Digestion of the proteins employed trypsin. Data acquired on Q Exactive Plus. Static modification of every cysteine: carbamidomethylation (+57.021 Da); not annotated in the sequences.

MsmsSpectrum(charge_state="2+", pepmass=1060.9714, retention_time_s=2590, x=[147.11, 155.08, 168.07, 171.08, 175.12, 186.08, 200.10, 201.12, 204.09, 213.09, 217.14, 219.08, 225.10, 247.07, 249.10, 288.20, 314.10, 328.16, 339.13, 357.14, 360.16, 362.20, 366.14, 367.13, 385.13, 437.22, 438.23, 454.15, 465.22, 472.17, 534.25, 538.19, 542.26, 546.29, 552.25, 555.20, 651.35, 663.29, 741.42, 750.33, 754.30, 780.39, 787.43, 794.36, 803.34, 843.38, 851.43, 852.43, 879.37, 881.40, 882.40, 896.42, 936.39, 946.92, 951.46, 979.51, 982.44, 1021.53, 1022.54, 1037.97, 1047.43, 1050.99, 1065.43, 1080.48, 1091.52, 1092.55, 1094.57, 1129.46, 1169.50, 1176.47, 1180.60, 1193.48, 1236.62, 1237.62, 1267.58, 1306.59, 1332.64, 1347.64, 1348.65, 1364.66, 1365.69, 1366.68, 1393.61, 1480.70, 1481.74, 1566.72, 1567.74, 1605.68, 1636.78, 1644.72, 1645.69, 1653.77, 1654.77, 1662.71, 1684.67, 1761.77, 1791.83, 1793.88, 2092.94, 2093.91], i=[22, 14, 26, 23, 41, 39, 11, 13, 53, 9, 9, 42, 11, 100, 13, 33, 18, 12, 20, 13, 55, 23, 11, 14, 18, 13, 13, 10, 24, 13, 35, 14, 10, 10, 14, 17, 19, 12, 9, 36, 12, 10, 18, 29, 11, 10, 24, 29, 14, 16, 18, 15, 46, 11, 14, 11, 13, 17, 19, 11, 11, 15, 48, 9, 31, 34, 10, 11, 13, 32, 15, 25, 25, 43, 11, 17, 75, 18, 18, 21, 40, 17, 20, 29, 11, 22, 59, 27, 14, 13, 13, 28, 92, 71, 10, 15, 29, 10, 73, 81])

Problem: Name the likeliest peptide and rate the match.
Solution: DMIVGPDSLQEGESEGDSQK
Assignment confidence: 0.99

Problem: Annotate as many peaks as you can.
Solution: y1+ (147.11), a2+ (219.08), b2+ (247.07), int GPDS (357.14), b3+ (360.16), y3+ (362.20), y5+ (534.25), y6+ (663.29), y7+ (750.33), y15++ (803.34), y8+ (879.37), y17++ (881.40), y9+ (936.39), y10-H2O+ (1047.43), y10+ (1065.43), y11-NH3+ (1176.47), y11+ (1193.48), y12+ (1306.59), y13+ (1393.61), y15+ (1605.68), b16+ (1644.72), y16-NH3+ (1645.69), y16+ (1662.71), y17+ (1761.77)